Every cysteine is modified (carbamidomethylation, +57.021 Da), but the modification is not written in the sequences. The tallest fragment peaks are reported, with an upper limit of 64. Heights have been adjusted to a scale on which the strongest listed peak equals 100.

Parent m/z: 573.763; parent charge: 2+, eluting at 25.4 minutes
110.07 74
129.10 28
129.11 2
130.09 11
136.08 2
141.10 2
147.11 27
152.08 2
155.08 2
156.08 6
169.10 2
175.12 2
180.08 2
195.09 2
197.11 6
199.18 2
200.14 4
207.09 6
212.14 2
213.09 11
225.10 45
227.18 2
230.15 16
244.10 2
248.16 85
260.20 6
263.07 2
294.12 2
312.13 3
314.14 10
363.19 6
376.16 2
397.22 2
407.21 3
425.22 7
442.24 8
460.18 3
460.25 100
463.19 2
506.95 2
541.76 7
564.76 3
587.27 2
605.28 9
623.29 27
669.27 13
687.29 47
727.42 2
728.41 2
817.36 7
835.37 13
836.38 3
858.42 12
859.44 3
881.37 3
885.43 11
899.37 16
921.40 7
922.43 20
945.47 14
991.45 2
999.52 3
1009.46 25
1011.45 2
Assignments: Imm-H = 110.07, y1-H2O = 129.10, y1-NH3 = 130.09, y1 = 147.11, a2 = 197.11, b2-H2O = 207.09, internal DP = 213.09, b2 = 225.10, y2-H2O = 230.15, y2 = 248.16, internal M[+15.9949]D = 263.07, b3-H2O = 294.12, b3 = 312.13, internal PDT = 314.14, y3 = 363.19, internal LM[+15.9949]D = 376.16, a4 = 397.22, b4-H2O = 407.21, b4 = 425.22, y4-H2O = 442.24, y4 = 460.25, precursor-CH4SO^2 = 541.76, precursor-H2O^2 = 564.76, b6-CH4SO = 623.29, b6-H2O = 669.27, b6 = 687.29, b8-CH4SO = 835.37, b8 = 899.37, y8 = 922.43, y9-CH4SO = 945.47, y9-H2O = 991.45, y9 = 1009.46
Proposed sequence: HSSLM[+15.9949]DPDTK, confident
Mods: oxidation on M5
Chemical formula: C46H75N13O19S
Theoretical neutral mass: 1145.5023 Da
Backbone bonds with an ion: 8 of 9
Taxon: Homo sapiens
Residues the ladder does not order: M5-D6

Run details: The sample was sourced from Homo sapiens. Dissociation method: HCD.